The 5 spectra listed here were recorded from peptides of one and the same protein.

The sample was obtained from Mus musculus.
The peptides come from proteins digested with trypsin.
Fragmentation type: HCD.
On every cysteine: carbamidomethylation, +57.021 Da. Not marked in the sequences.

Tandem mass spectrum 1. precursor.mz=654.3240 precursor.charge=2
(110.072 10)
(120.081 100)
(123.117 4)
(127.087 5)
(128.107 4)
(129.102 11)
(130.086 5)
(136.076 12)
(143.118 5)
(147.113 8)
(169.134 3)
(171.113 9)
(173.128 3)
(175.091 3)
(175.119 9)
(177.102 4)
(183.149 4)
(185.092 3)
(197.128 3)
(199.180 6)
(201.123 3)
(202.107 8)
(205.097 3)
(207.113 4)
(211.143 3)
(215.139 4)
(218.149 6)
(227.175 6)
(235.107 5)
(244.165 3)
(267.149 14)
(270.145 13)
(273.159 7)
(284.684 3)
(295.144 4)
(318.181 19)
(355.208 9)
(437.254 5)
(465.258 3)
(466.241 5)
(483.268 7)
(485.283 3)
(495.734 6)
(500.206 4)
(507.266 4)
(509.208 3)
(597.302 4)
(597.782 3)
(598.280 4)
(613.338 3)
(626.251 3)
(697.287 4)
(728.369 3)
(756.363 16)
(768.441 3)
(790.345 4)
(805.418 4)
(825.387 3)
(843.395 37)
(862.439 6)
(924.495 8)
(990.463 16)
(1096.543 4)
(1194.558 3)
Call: LGFFSTGDQHAK (confident, 99%)
Fragment matches: 110.072 is immonium H, 120.081 is immonium F, 129.102 is y1-H2O, 130.086 is y1-NH3, 143.118 is a2, 147.113 is y1, 171.113 is b2, 177.102 is int GF-CO, 201.123 is y2-NH3, 205.097 is int GF, 207.113 is int FS-CO, 218.149 is y2, 235.107 is int FS, 267.149 is int FF-CO, 295.144 is int FF, 318.181 is b3, 355.208 is y3, 465.258 is y4-H2O, 466.241 is y4-NH3, 483.268 is y4, 495.734 is y9 2+, 597.782 is y11 2+, 598.280 is y11 2+ isotope, 756.363 is y7, 825.387 is b8, 843.395 is y8, 990.463 is y9, 1194.558 is y11

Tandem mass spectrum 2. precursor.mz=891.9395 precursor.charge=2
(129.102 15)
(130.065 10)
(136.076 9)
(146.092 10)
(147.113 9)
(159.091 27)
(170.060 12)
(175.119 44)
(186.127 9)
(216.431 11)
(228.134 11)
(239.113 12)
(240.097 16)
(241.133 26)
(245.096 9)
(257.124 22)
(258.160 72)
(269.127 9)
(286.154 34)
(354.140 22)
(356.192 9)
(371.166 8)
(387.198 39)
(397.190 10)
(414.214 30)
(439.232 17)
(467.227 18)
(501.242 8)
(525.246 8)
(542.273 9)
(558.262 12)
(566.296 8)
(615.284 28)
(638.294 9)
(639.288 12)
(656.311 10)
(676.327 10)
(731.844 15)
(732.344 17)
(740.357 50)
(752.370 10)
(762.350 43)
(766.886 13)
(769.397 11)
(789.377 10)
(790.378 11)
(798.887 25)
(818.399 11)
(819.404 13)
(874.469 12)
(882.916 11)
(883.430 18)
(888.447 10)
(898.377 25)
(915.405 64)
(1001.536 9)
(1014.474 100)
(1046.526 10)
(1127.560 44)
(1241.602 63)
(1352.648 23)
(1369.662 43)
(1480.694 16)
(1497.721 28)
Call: WVQQNIVH[+15.9949]FGGNPDR (probable, 90%)
Fragment matches: 159.091 is immonium W, 175.119 is y1, 228.134 is int VQ, 257.124 is int QQ, 258.160 is a2, 286.154 is b2, 356.192 is int VQQ, 371.166 is int QQN, 387.198 is y3, 397.190 is b3-NH3, 414.214 is b3, 501.242 is y4, 525.246 is b4-NH3, 542.273 is b4, 558.262 is y5, 615.284 is y6, 639.288 is b5-NH3, 656.311 is b5, 676.327 is y12-H2O 2+, 740.357 is y13-H2O 2+, 752.370 is b6-NH3, 762.350 is y7, 769.397 is b6, 790.378 is y14-NH3 2+, 883.430 is p-NH3 2+, 898.377 is y8-NH3, 915.405 is y8, 1014.474 is y9, 1127.560 is y10, 1241.602 is y11, 1369.662 is y12, 1480.694 is y13-NH3, 1497.721 is y13

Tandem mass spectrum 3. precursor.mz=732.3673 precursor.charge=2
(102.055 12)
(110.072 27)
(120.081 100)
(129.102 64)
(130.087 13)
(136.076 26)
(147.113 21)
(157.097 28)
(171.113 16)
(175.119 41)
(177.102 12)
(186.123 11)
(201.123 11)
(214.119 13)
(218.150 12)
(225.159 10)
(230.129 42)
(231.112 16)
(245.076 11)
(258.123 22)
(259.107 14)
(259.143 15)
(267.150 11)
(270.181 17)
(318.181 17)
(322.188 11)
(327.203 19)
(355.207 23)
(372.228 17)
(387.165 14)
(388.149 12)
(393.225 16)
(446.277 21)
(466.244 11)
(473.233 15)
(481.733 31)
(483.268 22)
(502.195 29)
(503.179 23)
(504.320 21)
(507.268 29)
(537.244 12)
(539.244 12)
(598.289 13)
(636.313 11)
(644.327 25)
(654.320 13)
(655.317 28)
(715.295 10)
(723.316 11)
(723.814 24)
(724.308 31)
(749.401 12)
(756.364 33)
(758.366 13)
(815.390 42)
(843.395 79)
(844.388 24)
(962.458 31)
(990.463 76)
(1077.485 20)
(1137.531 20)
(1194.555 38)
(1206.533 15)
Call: GVLGFFSTGDQHAK (confident, 99%)
Fragment matches: 110.072 is immonium H, 120.081 is immonium F, 129.102 is a2, 130.087 is y1-NH3, 147.113 is y1, 157.097 is b2, 171.113 is int LG, 201.123 is y2-NH3, 218.150 is y2, 270.181 is b3, 318.181 is int LGF, 327.203 is b4, 355.207 is y3, 466.244 is y4-NH3, 483.268 is y4, 598.289 is y5, 654.320 is y12 2+, 655.317 is y6, 756.364 is y7, 843.395 is y8, 990.463 is y9, 1137.531 is y10, 1194.555 is y11

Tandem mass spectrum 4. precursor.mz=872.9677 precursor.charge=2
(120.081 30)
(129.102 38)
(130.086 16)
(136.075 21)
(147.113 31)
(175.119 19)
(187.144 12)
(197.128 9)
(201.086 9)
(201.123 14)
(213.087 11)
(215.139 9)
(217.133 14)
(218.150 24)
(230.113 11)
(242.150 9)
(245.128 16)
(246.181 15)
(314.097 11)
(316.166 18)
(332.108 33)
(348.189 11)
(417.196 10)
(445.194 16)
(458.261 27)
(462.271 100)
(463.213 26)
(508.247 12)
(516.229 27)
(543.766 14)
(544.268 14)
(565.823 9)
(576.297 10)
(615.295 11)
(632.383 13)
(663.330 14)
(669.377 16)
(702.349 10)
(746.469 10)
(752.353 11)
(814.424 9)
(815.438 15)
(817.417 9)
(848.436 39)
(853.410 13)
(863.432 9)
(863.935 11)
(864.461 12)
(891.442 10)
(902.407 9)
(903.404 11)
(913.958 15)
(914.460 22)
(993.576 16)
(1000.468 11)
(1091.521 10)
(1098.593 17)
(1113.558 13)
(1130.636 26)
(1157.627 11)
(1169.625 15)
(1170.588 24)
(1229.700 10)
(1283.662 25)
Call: DTDIAVHTFLGIPFAK (confident, 99%)
Fragment matches: 120.081 is immonium F, 129.102 is y1-H2O, 130.086 is y1-NH3, 147.113 is y1, 201.123 is y2-NH3, 217.133 is int PF-CO, 218.150 is y2, 245.128 is int PF, 314.097 is b3-H2O, 316.166 is int PFA, 332.108 is b3, 348.189 is y3-NH3, 417.196 is a4, 445.194 is b4, 462.271 is y4, 516.229 is b5, 565.823 is y10 2+, 615.295 is b6, 632.383 is y6, 752.353 is b7, 853.410 is b8, 864.461 is p-NH3 2+, 993.576 is y9, 1000.468 is b9, 1113.558 is b10, 1130.636 is y10, 1170.588 is b11, 1229.700 is y11, 1283.662 is b12

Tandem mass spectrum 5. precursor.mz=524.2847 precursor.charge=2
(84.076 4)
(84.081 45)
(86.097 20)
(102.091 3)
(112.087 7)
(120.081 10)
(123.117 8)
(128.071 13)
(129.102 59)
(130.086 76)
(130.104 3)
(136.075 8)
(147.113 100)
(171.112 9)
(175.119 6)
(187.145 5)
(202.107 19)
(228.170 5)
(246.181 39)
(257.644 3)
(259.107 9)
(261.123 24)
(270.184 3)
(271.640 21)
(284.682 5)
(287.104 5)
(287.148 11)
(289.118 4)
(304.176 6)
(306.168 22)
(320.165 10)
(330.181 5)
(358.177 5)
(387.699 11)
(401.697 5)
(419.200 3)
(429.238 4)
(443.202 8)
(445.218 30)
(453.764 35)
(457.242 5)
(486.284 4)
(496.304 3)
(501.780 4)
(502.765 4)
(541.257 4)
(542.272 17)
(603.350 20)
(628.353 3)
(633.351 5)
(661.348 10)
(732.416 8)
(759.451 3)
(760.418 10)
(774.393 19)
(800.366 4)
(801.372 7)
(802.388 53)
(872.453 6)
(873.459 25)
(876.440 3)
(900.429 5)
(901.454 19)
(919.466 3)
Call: [+26.0157]-DFRPPYVK (probable, 85%)
Fragment matches: 84.081 is immonium K-NH3, 112.087 is immonium R-NH3, 120.081 is immonium F, 129.102 is y1-H2O, 130.086 is y1-NH3, 130.104 is y1-H2O isotope, 136.075 is immonium Y, 147.113 is y1, 228.170 is y2-H2O, 246.181 is y2, 261.123 is a2, 271.640 is b4 2+, 289.118 is b2, 304.176 is int FR, 320.165 is b5 2+, 358.177 is int PPY, 401.697 is b6 2+, 445.218 is b3, 453.764 is y7 2+, 457.242 is int PPYV, 542.272 is b4, 603.350 is y5, 759.451 is y6, 774.393 is a6, 802.388 is b6, 873.459 is a7, 901.454 is b7

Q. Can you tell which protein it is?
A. Pyrethroid hydrolase Ces2e (Ces2e, Q8BK48).

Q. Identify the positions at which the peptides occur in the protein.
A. DTDIAVHTFLGIPFAK (50-65), GVLGFFSTGDQHAK (180-193), LGFFSTGDQHAK (182-193), WVQQNIVHFGGNPDR (207-221), DFRPPYVK (447-454).

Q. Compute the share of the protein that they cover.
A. Out of 559 residues, 53; that is 9%.